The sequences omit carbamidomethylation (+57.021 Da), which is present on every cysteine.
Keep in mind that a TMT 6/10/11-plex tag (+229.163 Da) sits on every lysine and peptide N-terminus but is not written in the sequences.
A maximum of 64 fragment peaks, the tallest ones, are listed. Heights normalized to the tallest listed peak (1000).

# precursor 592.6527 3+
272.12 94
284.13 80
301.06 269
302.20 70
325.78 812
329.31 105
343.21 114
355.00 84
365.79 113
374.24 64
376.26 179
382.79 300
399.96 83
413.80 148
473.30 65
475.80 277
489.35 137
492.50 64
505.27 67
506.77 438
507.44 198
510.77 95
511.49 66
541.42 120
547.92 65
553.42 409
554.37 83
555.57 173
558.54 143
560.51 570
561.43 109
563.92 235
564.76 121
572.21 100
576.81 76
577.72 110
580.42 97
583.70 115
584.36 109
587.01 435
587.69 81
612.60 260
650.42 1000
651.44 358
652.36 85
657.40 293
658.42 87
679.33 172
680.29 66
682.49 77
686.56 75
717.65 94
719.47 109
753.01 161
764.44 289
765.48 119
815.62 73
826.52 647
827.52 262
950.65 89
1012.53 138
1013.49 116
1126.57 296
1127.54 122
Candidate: TYQGFWNPPLAPR
Match probability: 99%
Modifications: only the fixed ones
Share of listed intensity explained: 61%
Backbone bonds with an ion: 8 of 12
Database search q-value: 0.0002
Protein's organism: Homo sapiens
Precursor neutral mass: 1774.936 Da
Stretches of unproven order: T1-Q3, P9-L10, P12-R13
Marked peaks: 272.12: y2; 343.21: y3; 553.42: y5; 650.42: y6; 325.78: y6^2; 764.44: y7; 382.79: y7^2; 950.65: y8; 475.80: y8^2; 577.72: y10^2; 679.33: b4; 826.52: b5; 1012.53: b6; 506.77: b6^2; 1126.57: b7; 563.92: b7^2; 612.60: b8^2; 717.65: b10^2; 753.01: b11^2; 587.01: p-18^3; 554.37: y5 isotope; 651.44: y6 isotope; 680.29: b4 isotope; 765.48: y7 isotope; 827.52: b5 isotope; 1127.54: b7 isotope

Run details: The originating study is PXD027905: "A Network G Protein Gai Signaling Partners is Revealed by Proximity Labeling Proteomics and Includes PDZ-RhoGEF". The sample material stems from Homo sapiens. Reduction with DTT, chloroacetamide alkylation, trypsin digestion, C18 desalting, TMT10plex labeling, pooled, high-pH reversed-phase fractionation into 8 fractions; nano-LC C18 50 cm, Orbitrap Fusion, multinotch SPS-MS3 quantitation. The peptides come from proteins digested with trypsin. Tandem mass spectra were obtained on Orbitrap Fusion by means of CID fragmentation. Fragment m/z values are accurate only to about 0.5.